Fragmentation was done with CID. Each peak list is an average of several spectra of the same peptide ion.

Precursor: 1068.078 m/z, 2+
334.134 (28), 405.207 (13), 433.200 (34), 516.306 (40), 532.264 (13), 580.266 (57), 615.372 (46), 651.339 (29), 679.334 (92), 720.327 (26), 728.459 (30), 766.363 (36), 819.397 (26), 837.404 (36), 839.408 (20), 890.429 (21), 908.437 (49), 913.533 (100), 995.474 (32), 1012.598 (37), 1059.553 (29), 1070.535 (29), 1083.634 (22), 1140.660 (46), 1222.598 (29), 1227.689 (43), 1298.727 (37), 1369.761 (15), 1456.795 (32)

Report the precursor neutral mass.
2134.141 Da, calculated as (m/z − 1.00728) × 2.

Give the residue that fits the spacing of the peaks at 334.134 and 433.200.
The two peaks differ by 99.066; this matches valine (V), residue mass 99.068.

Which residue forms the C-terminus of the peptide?
Lysine [K].

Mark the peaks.
516.306 (y5); 615.372 (y6 +V); 728.459 (y7 +I); 913.533 (y9 +GQ); 1012.598 (y10 +V); 1083.634 (y11 +A); 1140.660 (y12 +G); 1227.689 (y13 +S); 1298.727 (y14 +A); 1369.761 (y15 +A); 1456.795 (y16 +S); 334.134 (b3 +GEF); 433.200 (b4 +V); 580.266 (b5 +F); 679.334 (b6 +V); 766.363 (b7 +S); 837.404 (b8 +A); 908.437 (b9 +A); 995.474 (b10 +S); 1222.598 (b13 +GAV); 819.397 (b8-H2O); 890.429 (b9-H2O); 405.207 (a4); 651.339 (a6); 1059.553 (precursor-NH3(2+))

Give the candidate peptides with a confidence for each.
GEFVFVSAASGAVGQIVGQLAK (near certain)